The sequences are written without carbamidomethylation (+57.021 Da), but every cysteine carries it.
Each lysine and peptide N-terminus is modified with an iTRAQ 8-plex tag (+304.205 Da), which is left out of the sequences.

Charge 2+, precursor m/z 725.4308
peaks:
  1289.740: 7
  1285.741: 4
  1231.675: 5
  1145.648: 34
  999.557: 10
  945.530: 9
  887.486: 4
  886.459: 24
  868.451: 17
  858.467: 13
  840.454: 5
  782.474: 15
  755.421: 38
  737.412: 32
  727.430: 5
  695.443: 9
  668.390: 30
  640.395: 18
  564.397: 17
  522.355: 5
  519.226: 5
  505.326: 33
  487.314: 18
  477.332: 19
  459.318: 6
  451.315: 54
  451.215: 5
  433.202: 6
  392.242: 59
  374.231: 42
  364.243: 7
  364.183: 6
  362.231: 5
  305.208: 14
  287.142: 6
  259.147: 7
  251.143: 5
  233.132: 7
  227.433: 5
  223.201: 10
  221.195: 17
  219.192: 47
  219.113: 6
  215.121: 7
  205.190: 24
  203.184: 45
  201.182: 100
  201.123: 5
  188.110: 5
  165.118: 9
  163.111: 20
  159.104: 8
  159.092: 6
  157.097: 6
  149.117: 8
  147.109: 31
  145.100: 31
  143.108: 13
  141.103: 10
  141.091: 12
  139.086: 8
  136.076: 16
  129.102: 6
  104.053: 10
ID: SLYSMIK
Reliability: confident
Mods: only the fixed ones; Chemical formula: C52[13C]14H112N14[15N]2O17S; Error: -3.6 ppm; Intensity explained: 43%; Order not shown by the fragments: none
Assigned peaks:
immonium M 104.053
immonium Y 136.076
LYS internal 364.183
a1 364.243
b1 392.242
y1 451.315
a2 477.332
b2-H2O 487.314
b2 505.326
y2 564.397
a3 640.395
b3 668.390
y3 695.443
a4 727.430
b4-H2O 737.412
b4 755.421
y4 782.474
a5 858.467
b5-H2O 868.451
b5 886.459
y5 945.530
b6 999.557

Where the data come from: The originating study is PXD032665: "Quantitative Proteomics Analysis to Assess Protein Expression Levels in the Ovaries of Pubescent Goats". Species: Capra hircus. Sample conditions: strain: Anhui white goat; material: ovary; itraq mix: prepubertal and pubertal ovaries. enzyme=trypsin. Analysis was carried out on Q Exactive HF.